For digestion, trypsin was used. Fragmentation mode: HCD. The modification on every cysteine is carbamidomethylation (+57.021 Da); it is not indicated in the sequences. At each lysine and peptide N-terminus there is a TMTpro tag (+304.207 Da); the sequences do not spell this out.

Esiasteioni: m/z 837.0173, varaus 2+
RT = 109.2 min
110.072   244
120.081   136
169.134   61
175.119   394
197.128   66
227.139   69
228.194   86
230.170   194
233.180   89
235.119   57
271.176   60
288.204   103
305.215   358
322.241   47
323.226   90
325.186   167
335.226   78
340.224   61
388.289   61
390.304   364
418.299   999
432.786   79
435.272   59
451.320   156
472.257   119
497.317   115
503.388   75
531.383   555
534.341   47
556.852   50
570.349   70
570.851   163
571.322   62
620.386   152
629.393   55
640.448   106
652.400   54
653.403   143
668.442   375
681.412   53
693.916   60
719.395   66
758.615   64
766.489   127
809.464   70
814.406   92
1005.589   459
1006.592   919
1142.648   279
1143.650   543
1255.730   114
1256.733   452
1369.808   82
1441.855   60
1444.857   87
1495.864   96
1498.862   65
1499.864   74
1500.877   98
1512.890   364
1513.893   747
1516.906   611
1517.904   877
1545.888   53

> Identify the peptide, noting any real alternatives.
LIHPVQFVFLR (99%)

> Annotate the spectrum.
110.07: immonium H
120.08: immonium F
175.12: y1
271.18: y2-NH3
288.20: y2
305.22: tag ion
325.19: int. PVQ
390.30: a1
418.30: b1
432.79: b5++
435.27: y3
472.26: int. PVQF
503.39: a2
531.38: b2
534.34: y4
570.35: b7++
571.32: int. PVQFV
640.45: a3
668.44: b3
681.41: y5
809.46: y6
1005.59: y8
1142.65: y9
1255.73: y10

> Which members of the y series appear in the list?
y1, y2, y3, y4, y5, y6, y8, y9 and y10.

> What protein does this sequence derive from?
GDP-Man:Man(3)GlcNAc(2)-PP-Dol alpha-1,2-mannosyltransferase (ALG11, Q2TAA5, Homo sapiens), residues 124 to 134.

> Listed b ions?
b1, b2, b3, b5 and b7.